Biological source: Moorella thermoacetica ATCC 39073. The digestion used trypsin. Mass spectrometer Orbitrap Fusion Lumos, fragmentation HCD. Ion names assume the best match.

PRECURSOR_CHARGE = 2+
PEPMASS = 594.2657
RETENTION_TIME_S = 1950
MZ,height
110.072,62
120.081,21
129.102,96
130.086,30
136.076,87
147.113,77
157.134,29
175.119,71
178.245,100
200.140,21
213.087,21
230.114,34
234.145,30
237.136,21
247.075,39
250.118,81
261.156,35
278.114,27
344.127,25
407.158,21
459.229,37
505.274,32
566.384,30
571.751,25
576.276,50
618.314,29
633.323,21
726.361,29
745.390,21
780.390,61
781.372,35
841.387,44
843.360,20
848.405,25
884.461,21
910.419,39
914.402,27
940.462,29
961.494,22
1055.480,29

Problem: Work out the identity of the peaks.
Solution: 147.113 -> y1 +K; 261.156 -> y2 +N; 618.314 -> y5 +IED; 781.372 -> y6 +Y; 910.419 -> y7 +E; 278.114 -> b2 +NY; 407.158 -> b3 +E; 129.102 -> y1-H2O; 130.086 -> y1-NH3; 1055.480 -> y8-H2O; 250.118 -> a2; 136.076 -> Y immonium

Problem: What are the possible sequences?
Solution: NYEYIEDNK
Reliability: high

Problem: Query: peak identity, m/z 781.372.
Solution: m/z 781.372 = y6; the last 6 residues (YIEDNK), charge 1+.

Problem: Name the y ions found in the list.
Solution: y1, y2, y5, y6 and y7.

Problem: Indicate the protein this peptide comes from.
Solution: Small ribosomal subunit protein uS8 (rpsH, Q2RFR1), residues 46 to 54; number of other genes with the same peptide: 1.